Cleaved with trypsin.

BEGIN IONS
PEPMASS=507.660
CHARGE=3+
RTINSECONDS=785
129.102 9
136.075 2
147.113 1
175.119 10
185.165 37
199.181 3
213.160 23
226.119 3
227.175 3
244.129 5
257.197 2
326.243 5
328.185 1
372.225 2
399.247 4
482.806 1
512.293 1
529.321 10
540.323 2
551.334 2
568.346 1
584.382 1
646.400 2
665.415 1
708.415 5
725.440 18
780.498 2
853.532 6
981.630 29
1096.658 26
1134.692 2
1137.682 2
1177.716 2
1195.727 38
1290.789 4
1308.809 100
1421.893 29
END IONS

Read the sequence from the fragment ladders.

The precursor has m/z 507.660 and charge 3+, which gives a neutral mass of 1519.958 Da.

In the y series, reading runs from the C-terminus and begins at water plus a proton (19.018):
y1 175.119: +156.101 = R
y 529.321: +354.202 = residues not identified by this step
y 725.440: +196.119 = possibly P + V
y 853.532: +128.092 = K
y 981.630: +128.098 = K
y 1096.658: +115.028 = D
y 1195.727: +99.069 = V
y 1308.809: +113.082 = L/I
y 1421.893: +113.084 = L/I
From the end of the y ladder to the whole peptide (MH+): 99.07 = V

Stepping through the b ions from the N-terminus, beginning from a proton (1.007):
b2 213.160: +212.153 = possibly L/I + V
b3 326.243: +113.083 = L/I

What the steps support is VLLVDKK(196.119 Da)(354.202 Da)R; they leave the rest open. Read L as L or I.

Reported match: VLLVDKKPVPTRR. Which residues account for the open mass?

- PV: calculated 196.121, observed 196.119
- PTR: calculated 354.202, observed 354.202
Peptide mass: 1519.956 Da (calculated).

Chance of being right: 0.99
Peak identities:
* 175.119 = y1
* 185.165 = a2
* 199.181 = internal-LL-CO
* 213.160 = b2
* 227.175 = internal-LL
* 244.129 = internal-DK
* 257.197 = internal-KK
* 326.243 = b3
* 328.185 = internal-LVD
* 372.225 = internal-DKK
* 399.247 = y10^3
* 482.806 = y8-NH3^2
* 512.293 = y4-NH3
* 529.321 = y4
* 540.323 = y9-NH3^2
* 646.400 = y11-NH3^2
* 665.415 = b12-NH3^2
* 708.415 = y6-NH3
* 725.440 = y6
* 853.532 = y7
* 981.630 = y8
* 1096.658 = y9
* 1177.716 = y10-H2O
* 1195.727 = y10
* 1290.789 = y11-H2O
* 1308.809 = y11
* 1421.893 = y12